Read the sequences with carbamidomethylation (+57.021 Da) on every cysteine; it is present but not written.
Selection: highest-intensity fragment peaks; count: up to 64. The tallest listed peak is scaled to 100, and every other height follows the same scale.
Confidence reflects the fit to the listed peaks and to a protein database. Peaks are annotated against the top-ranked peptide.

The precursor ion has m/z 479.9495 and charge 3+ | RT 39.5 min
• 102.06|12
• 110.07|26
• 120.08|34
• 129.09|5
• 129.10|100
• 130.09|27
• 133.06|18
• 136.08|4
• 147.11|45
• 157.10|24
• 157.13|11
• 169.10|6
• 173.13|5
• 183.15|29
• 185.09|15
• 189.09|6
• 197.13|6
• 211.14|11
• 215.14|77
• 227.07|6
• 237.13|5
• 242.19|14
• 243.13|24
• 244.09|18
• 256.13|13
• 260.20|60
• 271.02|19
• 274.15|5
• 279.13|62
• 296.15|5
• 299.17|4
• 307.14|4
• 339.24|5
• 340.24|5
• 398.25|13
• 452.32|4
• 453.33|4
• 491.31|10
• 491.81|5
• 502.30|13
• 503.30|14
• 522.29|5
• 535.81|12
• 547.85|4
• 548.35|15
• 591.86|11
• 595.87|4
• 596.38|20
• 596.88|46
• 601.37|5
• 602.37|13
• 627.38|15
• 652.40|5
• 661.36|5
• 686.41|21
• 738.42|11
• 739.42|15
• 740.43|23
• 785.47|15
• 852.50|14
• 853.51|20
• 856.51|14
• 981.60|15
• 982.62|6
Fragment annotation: 147.11 (y1 +K), 686.41 (y5), 785.47 (y6 +V), 856.51 (y7 +A), 591.86 (y10++ +INV), 627.38 (y11++ +A), 185.09 (b2 +SP), 256.13 (b3 +A), 129.10 (y1-H2O), 130.09 (y1-NH3), 157.10 (a2), 299.17 (int(AIN)), 110.07 (imm H), 120.08 (imm F)
Best hit: SPAINVAVHVFRK
Probability: 0.99
Modified residues: none
Error: +1.0 ppm
Explained intensity: 34%
Bonds covered: 6 of 12
Neutral mass: 1436.827 Da
Termini: one end was not made by the enzyme
Order not fixed by the main ion series: S1-P2, I4-V6, H9-R12

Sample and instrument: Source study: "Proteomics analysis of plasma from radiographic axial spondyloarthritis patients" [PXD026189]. Sample: Homo sapiens. The sample: material: depleted plasma; treatment: adalimumab; clinical group: axial spondyloarthritis, responder. Enzymatic digestion was performed using trypsin. Acquisition instrument: Q Exactive HF.